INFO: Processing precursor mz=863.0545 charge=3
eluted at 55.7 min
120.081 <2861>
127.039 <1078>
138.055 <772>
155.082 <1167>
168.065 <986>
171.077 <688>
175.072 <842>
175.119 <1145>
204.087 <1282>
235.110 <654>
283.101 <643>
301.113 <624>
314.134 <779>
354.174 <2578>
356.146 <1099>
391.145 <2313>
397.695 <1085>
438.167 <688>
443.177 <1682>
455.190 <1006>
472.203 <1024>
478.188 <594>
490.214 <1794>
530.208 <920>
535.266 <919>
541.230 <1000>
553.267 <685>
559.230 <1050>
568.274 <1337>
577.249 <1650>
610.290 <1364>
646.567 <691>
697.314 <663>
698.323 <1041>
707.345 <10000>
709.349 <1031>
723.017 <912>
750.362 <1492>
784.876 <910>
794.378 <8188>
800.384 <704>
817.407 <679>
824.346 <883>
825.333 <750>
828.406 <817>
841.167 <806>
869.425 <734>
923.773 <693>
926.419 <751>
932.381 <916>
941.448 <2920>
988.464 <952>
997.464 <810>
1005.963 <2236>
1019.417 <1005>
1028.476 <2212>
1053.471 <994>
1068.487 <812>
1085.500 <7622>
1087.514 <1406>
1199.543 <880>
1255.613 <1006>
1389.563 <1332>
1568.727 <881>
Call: SSTDVSPEESPSEGLGSFSPGSYQR (confidence 99%)
Modified residues: none
Chemical formula: C108H163N29O45
Precursor mass error: +2.3 ppm
Explained intensity: 68%
Bond coverage: 16 of 24
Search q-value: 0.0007
Protein: Proton-coupled amino acid transporter 1 (Slc36a1, Q924A5)
Position in protein: 15-39
Neutral mass: 2586.142 Da
Order not fixed by the main ion series: T3-D4, P7-E9, P11-E13, S22-Q24
Fragment ions: 707.345: y6, 794.378: y7, 1085.500: y10, 941.448: y8, 120.081: immonium F, 354.174: y6^2, 391.145: b4, 1005.963: y19^2, 1028.476: y9, 490.214: b5, 443.177: int SPEE, 577.249: b6, 610.290: y5, 1389.563: b14, 155.082: int PG, 175.119: y1, 356.146: int PEE, 397.695: y7^2, 559.230: b6-H2O, 472.203: b5-H2O, 1255.613: y12, 1019.417: b10, 535.266: y4-H2O, 932.381: b9, 784.876: y15^2, 1568.727: y15, 175.072: b2, 1068.487: y10-NH3, 314.134: int SPE, 553.267: y4

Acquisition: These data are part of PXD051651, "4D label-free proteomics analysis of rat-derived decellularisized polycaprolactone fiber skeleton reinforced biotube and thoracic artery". Species of origin: Rattus norvegicus. Recorded for this sample: material: decellularized polycaprolactone fiber reinforced biotube. Digestion enzyme: trypsin. Fragment spectra were generated by HCD and measured on Orbitrap Fusion.